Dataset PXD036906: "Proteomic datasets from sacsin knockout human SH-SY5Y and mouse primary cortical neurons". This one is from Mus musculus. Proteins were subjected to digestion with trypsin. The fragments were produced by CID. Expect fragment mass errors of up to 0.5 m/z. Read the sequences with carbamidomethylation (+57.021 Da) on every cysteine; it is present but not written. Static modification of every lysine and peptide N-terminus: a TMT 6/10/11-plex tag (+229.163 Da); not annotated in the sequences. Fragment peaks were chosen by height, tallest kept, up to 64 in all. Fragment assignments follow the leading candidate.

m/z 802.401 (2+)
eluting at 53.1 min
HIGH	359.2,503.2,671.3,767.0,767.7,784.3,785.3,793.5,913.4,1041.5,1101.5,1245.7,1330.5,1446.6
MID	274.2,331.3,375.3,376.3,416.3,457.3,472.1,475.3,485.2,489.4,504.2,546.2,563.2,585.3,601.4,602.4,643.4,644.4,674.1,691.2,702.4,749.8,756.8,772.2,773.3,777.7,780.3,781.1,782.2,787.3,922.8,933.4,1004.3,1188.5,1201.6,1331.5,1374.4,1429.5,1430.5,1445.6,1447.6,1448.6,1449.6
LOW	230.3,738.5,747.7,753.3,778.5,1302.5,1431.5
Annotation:
- 274.2: y(2)
- 563.2: y(4)
- 691.2: y(5)
- 933.4: y(7)
- 1101.5: y(9)
- 1188.5: y(10)
- 1245.7: y(11)
- 359.2: b(1)
- 416.3: b(2)
- 503.2: b(3)
- 671.3: b(5)
- 913.4: b(7)
- 1041.5: b(8)
- 1201.6: b(9)
- 1330.5: b(10)
- 546.2: y(4)-NH3
- 674.1: y(5)-NH3
- 787.3: y(6)-NH3
- 485.2: b(3)-H2O
- 331.3: a(1)
- 475.3: a(3)
- 643.4: a(5)
- 1302.5: a(10)
- 793.5: parent-H2O++
- 504.2: b(3) isotope
- 1331.5: b(10) isotope
Call: EGSPAELQCEVR
Confidence in the match: 0.99
Not ruled out: none found
Formula: C63[13C]4H111N18[15N]O24S | Matched intensity: 56% | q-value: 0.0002 | Protein: MAM domain-containing glycosylphosphatidylinositol anchor protein 1 (Mdga1, Q0PMG2) | Residues: 455-466 | Species: Mus musculus | Neutral mass: 1602.787 Da | Order taken from the database: P4-A5, E6-L7, V11-R12